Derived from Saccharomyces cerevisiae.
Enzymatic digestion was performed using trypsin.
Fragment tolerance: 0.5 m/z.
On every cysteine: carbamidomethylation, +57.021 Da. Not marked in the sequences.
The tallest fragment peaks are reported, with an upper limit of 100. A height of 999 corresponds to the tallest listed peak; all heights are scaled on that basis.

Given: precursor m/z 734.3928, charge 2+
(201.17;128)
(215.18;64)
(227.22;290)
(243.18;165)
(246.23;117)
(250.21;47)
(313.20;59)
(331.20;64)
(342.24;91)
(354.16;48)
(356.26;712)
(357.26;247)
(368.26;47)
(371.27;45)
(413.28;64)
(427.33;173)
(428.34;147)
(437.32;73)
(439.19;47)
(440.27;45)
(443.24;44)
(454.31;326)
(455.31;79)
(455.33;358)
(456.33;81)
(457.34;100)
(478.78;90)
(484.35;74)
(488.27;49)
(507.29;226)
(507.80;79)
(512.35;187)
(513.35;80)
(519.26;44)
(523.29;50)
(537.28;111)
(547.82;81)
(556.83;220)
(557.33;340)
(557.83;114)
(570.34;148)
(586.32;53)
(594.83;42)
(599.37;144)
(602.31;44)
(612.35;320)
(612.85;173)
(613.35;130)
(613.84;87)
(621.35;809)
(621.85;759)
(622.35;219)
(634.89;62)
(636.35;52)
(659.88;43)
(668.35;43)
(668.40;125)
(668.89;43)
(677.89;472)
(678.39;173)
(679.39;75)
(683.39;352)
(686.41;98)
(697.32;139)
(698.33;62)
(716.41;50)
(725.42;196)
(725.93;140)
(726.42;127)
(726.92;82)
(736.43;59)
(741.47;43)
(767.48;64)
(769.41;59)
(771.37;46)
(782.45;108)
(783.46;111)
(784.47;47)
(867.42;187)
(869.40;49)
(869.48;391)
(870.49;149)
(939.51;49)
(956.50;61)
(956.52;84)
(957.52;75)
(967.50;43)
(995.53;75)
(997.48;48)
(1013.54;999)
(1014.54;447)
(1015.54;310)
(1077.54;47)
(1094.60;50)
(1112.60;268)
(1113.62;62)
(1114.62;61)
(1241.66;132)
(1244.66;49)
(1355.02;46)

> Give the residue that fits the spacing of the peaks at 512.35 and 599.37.
Observed 87.02, residue mass 87.03, matched to serine (S).

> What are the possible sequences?
- ILEVGSSVNDHAVK, probability 0.99

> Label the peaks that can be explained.
y2 = 246.23; y4 = 454.31; y6 = 683.39; y7 = 782.45; y8 = 869.48; y9 = 956.52; y9++ = 478.78; y10 = 1013.54; y10++ = 507.29; y11 = 1112.60; y11++ = 556.83; y12 = 1241.66; y12++ = 621.35; y13++ = 677.89; b2 = 227.22; b3 = 356.26; b4 = 455.33; b5 = 512.35; b6 = 599.37; b7 = 686.41; y9-NH3 = 939.51; y10-H2O = 995.53; y11-H2O = 1094.60; y11-H2O++ = 547.82; b7-H2O = 668.40; b8-H2O = 767.48; b10-NH3 = 997.48; a4 = 427.33; a5 = 484.35; parent-H2O++ = 725.42; b3 isotope = 357.26; b4 isotope = 456.33; b5 isotope = 513.35; y8 isotope = 870.49; y11 isotope = 1113.62

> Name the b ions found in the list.
b2, b3, b4, b5, b6 and b7.

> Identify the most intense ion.
The peak at m/z 1013.54 is the ion y10, which here means the last 10 residues (GSSVNDHAVK), charge 1+.